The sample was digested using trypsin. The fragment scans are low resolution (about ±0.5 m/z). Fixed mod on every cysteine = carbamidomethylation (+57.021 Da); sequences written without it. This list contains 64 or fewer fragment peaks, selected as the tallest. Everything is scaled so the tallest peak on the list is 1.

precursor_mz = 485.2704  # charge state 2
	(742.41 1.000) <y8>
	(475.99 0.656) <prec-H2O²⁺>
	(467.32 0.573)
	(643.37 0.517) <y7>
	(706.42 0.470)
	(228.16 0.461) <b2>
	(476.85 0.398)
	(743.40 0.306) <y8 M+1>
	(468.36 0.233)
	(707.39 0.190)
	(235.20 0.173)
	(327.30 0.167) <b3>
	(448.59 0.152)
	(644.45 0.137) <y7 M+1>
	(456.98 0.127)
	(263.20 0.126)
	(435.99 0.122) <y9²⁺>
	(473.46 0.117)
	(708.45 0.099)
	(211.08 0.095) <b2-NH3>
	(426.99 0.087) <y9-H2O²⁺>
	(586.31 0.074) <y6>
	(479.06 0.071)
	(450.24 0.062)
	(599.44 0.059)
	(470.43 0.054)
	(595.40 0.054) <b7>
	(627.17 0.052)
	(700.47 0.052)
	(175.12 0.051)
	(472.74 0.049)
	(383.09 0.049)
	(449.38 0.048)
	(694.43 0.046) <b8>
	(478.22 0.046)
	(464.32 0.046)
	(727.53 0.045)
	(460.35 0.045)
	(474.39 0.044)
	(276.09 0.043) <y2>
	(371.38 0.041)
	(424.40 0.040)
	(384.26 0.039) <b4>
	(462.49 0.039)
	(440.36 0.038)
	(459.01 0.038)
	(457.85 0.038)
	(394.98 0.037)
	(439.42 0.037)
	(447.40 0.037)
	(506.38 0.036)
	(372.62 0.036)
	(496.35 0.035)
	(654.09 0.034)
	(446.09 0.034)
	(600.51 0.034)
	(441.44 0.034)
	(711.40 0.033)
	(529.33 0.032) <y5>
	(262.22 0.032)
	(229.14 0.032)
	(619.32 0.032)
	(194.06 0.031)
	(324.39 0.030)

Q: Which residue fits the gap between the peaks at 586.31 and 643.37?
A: It works out to 57.06, which fits glycine (G) (residue mass 57.02).

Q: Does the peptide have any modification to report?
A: No, there is none to report.

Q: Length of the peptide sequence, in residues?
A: Length: 10 residues.

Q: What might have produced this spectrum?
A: VQVGGPGVEK (99%)